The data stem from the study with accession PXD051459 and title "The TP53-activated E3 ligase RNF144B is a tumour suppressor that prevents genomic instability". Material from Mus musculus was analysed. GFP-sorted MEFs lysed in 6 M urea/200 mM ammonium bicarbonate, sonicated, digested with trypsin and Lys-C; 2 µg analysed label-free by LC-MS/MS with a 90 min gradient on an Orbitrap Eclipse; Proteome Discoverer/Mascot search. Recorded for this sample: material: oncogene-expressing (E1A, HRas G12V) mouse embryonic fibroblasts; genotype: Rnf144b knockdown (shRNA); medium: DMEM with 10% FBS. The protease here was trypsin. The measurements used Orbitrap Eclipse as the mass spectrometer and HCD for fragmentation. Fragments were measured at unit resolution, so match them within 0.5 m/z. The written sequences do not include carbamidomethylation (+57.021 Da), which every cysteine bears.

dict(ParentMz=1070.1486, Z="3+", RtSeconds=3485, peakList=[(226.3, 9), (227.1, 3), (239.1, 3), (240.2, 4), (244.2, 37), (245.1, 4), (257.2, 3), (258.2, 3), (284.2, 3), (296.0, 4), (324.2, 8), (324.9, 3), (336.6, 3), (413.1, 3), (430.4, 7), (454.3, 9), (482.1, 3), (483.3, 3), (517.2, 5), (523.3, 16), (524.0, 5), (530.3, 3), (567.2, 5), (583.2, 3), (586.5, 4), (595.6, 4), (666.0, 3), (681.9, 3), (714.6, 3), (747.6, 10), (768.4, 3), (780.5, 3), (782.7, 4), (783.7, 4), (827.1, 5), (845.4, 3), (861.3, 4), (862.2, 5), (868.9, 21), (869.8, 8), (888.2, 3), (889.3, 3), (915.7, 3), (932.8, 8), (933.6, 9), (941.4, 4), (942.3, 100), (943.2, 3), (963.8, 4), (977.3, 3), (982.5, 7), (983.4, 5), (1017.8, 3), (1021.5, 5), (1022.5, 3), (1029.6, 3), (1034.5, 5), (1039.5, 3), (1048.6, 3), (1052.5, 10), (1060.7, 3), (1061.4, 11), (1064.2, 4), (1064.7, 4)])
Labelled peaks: y2 (244.2); y4 (454.3); y9 (1029.6); b8²⁺ (523.3); b12²⁺ (747.6); b15²⁺ (868.9); b16²⁺ (932.8); b17²⁺ (982.5); y2-H2O (226.3); b2-H2O (240.2)
Candidate: RTREEEEDSTMEAGDQVSEDTVEMPLPK
P(correct): 90%
Other candidates: nothing close
Error: +1.7 ppm
Explained intensity: 28%
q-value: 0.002
Protein's organism: Mus musculus
Precursor neutral mass: 3207.424 Da
Order taken from the database: R1-D8, S9-E12, A13-D15, S18-E19, D20-M24, P25-L26, P27-K28